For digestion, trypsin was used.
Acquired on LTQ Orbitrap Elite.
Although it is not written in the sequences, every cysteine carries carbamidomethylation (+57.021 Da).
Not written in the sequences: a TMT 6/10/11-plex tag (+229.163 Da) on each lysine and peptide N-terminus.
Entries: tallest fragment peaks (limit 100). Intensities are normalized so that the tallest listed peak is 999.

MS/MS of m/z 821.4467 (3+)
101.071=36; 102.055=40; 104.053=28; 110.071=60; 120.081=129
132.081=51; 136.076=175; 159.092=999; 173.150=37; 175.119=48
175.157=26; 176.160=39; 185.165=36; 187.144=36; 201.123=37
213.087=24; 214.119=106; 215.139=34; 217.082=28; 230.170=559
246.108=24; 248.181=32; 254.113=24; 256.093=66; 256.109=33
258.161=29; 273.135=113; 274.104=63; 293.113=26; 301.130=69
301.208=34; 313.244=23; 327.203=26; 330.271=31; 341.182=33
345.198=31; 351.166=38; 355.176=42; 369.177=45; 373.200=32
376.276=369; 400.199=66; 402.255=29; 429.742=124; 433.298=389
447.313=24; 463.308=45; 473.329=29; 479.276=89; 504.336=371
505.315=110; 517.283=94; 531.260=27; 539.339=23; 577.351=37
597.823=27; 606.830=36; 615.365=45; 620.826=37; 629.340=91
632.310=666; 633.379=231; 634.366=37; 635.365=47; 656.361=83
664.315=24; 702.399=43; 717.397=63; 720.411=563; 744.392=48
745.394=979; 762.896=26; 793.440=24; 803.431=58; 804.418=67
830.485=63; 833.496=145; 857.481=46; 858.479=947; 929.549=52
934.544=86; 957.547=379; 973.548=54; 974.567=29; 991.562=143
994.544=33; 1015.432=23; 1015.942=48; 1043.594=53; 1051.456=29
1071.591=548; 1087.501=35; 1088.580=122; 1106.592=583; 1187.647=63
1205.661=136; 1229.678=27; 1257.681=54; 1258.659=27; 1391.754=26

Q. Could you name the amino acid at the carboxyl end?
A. Lysine, symbol K.

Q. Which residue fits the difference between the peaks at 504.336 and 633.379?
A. The gap amounts to 129.043; the matching residue is glutamate (E) at residue mass 129.043.

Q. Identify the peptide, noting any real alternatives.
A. ATDDIIVNWVN(deam)GTLSEAGK
Est. probability: 0.99

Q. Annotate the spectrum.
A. immonium E at 102.055, immonium W at 159.092, internal TL-CO at 187.144, internal LS at 201.123, internal VN at 214.119, internal TL at 215.139, internal TD at 217.082, intact tag at 230.170, internal N(deam)GT-H2O at 256.093, internal NW-CO at 273.135, internal N(deam)GT at 274.104, internal NW at 301.130, b1 at 301.208, internal IVN at 327.203, y1 at 376.276, internal VNW at 400.199, b2 at 402.255, y2 at 433.298, y3 at 504.336, b3 at 517.283, y4-H2O at 615.365, b4 at 632.310, y4 at 633.379, y5-H2O at 702.399, a5 at 717.397, y5 at 720.411, y12-H2O(2+) at 744.392, b5 at 745.394, a6 at 830.485, y6 at 833.496, b6 at 858.479, a7 at 929.549, y7 at 934.544, b7 at 957.547, y8-H2O at 973.548, y8 at 991.562, a8 at 1043.594, b8 at 1071.591, y9-H2O at 1088.580, y9 at 1106.592, y10-H2O at 1187.647, y10 at 1205.661, a9 at 1229.678, b9 at 1257.681

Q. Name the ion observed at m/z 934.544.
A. m/z 934.544 is identified as y7, representing the last 7 residues (TLSEAGK), charge 1+.

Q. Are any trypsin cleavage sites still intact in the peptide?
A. None present.